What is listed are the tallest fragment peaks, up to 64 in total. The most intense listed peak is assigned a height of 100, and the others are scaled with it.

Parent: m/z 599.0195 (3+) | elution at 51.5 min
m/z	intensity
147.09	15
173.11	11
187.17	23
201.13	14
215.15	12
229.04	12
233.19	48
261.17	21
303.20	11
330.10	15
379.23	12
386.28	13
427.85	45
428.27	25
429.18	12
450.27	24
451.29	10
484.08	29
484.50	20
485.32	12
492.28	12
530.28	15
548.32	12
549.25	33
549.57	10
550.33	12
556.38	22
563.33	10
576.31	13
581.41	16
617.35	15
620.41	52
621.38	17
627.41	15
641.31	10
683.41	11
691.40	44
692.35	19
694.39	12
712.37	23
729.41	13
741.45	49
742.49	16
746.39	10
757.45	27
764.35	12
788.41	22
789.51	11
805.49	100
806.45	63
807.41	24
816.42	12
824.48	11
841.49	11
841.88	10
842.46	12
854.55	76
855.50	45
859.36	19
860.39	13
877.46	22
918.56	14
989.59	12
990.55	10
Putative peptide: TLGNIVMLVPPLAISEK
Match confidence: 90%
PTMs: none
Molecular formula: C82H143N19O23S
Calculated mass: 1794.0325 Da
Mass error: +2.3 ppm
Share of listed intensity explained: 24%
Bonds covered: 7 of 16
Protein match: Adenosylmethionine-8-amino-7-oxononanoate aminotransferase (bioA, A9A5K7)
Residues: 389-405
Order taken from the database: T1-L2, G3-N4, I5-M7, P11-E16
Explained peaks:
147.09	y1
187.17	a2
215.15	b2
386.28	b4
427.85	y8(2+)
530.28	y5-NH3
581.41	b6-NH3
712.37	b7-NH3
729.41	b7
757.45	y7
842.46	b8
854.55	y8
855.50	y8 M+1

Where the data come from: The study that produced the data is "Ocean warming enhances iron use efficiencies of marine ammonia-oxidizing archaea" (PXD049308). Species sampled: Nitrosopumilus maritimus SCM1. Sample details: strain: SCM1; material: whole cells; medium: trace metal clean medium with 1 mM ammonia. Digestion was done with trypsin. Instrument for these spectra: Orbitrap Fusion. MS2 resolution: low (0.5 m/z tolerance).